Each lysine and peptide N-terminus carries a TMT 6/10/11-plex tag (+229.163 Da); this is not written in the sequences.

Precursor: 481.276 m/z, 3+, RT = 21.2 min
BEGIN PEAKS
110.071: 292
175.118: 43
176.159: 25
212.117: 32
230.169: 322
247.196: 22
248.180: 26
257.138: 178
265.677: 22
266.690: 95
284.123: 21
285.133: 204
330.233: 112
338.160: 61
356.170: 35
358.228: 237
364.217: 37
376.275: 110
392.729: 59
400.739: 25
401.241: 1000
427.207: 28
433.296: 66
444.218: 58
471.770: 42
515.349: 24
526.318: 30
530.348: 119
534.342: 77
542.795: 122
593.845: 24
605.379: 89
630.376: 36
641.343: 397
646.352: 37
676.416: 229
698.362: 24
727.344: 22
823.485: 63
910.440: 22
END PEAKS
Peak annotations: 401.241: y5++ | 641.343: b4 | 230.169: intact tag | 358.228: b1 | 542.795: y8++ | 330.233: a1 | 376.275: y1 | 266.690: y2++ | 392.729: y5-NH3++ | 364.217: y4-NH3++ | 630.376: y3-NH3 | 526.318: b3 | 698.362: b5 | 515.349: y2-NH3 | 910.440: b7 | 284.123: PAD internal
Hits:
  QPADGPDRK (strong)
Matched intensity: 59%; Bond coverage: 6 of 8; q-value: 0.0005; Precursor neutral mass: 1440.806 Da; Residues the ladder does not order: P2-A3, P6-D7

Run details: Enzyme: trypsin. Peptides were fragmented with HCD.